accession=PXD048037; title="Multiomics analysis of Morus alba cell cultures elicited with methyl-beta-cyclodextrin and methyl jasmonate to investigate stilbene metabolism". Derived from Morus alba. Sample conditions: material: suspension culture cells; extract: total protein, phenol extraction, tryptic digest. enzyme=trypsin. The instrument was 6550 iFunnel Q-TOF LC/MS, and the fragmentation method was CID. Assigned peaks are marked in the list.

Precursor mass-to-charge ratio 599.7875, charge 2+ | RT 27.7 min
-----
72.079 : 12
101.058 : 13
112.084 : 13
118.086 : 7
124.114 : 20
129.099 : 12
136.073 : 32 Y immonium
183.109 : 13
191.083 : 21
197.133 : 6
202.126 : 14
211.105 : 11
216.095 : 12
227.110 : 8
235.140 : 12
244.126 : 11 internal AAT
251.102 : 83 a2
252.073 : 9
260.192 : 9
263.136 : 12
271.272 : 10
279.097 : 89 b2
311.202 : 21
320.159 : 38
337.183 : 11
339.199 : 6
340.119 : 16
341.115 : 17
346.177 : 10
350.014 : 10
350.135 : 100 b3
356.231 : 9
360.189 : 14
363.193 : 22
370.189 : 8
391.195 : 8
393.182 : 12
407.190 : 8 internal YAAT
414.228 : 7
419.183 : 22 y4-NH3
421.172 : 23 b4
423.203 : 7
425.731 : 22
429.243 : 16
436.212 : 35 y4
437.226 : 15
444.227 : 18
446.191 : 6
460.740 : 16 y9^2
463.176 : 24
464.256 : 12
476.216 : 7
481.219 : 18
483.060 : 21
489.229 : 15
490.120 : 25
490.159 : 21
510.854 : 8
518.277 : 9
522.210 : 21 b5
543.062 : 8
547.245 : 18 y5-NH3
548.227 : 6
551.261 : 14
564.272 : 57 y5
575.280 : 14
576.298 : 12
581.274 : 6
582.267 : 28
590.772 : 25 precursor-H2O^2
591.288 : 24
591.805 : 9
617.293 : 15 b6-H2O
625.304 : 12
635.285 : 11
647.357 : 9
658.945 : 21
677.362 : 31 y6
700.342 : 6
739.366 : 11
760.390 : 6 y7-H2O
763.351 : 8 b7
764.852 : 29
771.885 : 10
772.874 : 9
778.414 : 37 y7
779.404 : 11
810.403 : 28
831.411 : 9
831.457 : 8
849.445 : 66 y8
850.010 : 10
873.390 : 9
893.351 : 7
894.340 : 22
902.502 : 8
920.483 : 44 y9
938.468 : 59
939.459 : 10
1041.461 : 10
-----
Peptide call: DYAATLQSSSR [confident, 99%]
Molecular formula: C49H79N15O20; Explained intensity: 41%; Cleavages seen: 6 of 10; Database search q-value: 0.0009; Precursor neutral mass: 1197.560 Da